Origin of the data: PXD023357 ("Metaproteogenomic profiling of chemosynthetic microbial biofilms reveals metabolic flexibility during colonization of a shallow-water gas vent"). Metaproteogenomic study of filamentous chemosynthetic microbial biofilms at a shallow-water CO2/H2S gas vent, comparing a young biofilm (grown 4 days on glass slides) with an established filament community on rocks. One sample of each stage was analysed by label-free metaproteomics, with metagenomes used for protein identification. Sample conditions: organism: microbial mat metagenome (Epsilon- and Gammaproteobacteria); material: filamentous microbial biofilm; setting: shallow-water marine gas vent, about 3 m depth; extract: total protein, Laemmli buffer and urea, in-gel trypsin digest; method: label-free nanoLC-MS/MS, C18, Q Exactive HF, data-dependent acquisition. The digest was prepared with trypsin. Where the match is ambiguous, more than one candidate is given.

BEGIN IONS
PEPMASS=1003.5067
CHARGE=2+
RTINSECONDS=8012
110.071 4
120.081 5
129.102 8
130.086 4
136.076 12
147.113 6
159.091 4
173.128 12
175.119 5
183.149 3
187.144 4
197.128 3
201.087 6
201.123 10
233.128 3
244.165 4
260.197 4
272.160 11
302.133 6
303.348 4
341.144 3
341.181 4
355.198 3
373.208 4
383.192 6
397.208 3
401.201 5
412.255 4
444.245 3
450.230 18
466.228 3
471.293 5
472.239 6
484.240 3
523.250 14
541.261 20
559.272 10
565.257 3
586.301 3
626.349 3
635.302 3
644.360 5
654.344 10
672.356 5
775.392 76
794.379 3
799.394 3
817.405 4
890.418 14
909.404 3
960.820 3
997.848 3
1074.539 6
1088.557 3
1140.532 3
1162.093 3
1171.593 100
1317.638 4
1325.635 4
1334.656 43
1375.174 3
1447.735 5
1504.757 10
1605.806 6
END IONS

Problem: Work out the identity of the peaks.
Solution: 1171.59 (y11), 775.39 (y7), 1334.66 (y12), 541.26 (b6-H2O), 450.23 (y4), 890.42 (y8), 136.08 (imm. Y), 173.13 (a2), 272.16 (b3), 201.12 (b2), 559.27 (b6), 1504.76 (y14), 654.34 (b7-H2O), 302.13 (internal AET), 201.09 (internal AE), 383.19 (b4-H2O), 1605.81 (y15), 1074.54 (y10), 175.12 (y1), 401.20 (b4), 1447.74 (y13), 672.36 (b7), 644.36 (a7), 373.21 (a4), 1317.64 (y12-NH3), 817.41 (b8-H2O), 244.17 (a3), 565.26 (y5), 586.30 (y11++), 397.21 (internal PAID), 484.24 (b5-H2O)

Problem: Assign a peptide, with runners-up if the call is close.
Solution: SIAETGIYPAIDPLDSTSR (0.99)

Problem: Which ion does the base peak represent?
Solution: You are looking at y11 at m/z 1171.593, which corresponds to the last 11 residues (PAIDPLDSTSR), charge 1+.